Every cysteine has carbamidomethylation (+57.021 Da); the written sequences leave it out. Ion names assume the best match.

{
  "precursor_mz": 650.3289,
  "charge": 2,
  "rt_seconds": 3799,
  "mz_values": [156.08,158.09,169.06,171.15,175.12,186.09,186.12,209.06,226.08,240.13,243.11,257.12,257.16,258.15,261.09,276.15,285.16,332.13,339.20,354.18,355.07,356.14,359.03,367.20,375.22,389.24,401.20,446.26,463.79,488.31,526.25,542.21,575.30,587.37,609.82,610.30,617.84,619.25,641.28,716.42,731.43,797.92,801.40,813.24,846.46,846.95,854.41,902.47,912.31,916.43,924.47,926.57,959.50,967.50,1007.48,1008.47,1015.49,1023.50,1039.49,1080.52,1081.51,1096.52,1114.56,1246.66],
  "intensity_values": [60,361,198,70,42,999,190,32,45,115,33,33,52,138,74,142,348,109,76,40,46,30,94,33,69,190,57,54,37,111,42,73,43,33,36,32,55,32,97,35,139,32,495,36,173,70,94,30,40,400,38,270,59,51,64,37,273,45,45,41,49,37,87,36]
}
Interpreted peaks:
| m/z | ion |
|---|---|
| 276.15 | y2 +EK |
| 375.22 | y3 +V |
| 446.26 | y4 +A |
| 575.30 | y5 +E |
| 801.40 | y7 +PE |
| 401.20 | y7^2+ |
| 916.43 | y8 +D |
| 1015.49 | y9 +V |
| 1114.56 | y10 +V |
| 186.09 | b2 +AN |
| 285.16 | b3 +V |
| 258.15 | y2-18 |
| 169.06 | b2-17 |
| 367.20 | b4-17 |
| 1007.48 | b10-17 |
| 158.09 | a2 |
| 257.16 | a3 |
| 356.14 | int PEE |
| 526.25 | int PEEAV |
Best hit: ANVVDPEEAVEK, 90%
Modifications: none | Precursor mass error: +6.0 ppm | Protein: Leucine--tRNA ligase subunit beta (leuS', O67646)

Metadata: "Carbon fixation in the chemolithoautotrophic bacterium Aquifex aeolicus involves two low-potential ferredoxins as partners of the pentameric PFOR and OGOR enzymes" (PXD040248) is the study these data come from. Derived from Aquifex aeolicus. Recorded for this sample: strain: VF5; material: cells; medium: SME mineral medium with thiosulfate under H2/CO2; time: late exponential phase; extract: total protein extract (5% SDS), S-Trap digestion. The proteins were cleaved with trypsin. Acquisition details: instrument Q Exactive, fragmentation HCD.